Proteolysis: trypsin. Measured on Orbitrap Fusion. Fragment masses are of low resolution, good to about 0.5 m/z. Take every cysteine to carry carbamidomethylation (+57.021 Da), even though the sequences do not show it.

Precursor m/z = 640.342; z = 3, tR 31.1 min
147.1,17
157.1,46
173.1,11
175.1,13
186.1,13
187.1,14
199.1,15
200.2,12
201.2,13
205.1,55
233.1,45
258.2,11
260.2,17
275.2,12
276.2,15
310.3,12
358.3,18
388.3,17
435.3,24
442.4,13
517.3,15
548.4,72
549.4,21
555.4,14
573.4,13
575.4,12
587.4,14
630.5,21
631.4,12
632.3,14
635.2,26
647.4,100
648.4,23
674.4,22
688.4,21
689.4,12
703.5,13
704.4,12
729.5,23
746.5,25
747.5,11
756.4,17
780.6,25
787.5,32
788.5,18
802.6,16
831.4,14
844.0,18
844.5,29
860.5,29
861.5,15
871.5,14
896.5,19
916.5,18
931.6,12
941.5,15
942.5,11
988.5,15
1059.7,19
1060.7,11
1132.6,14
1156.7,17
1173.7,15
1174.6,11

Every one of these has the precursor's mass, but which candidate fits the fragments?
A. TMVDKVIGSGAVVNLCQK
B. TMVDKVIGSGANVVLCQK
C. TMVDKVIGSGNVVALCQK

TMVDKVIGSGANVVLCQK, labeled B. Compare the matched b and y ions: 15 for A, 19 for B and 14 for C.

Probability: 99%
Peaks accounted for:
147.1,y1
205.1,a2
233.1,b2
258.2,y2-NH3
275.2,y2
435.3,y3
548.4,y4
549.4,y4+i
575.4,b5
587.4,b12²⁺
647.4,y5
648.4,y5+i
674.4,b6
729.5,y6-NH3
746.5,y6
747.5,y6+i
787.5,b7
788.5,b7+i
844.0,y16²⁺
844.5,b8
860.5,y7
861.5,y7+i
931.6,y8 or b9
988.5,y9 or b10
1059.7,b11
1060.7,b11+i
1132.6,y11
1173.7,b12
1174.6,b12+i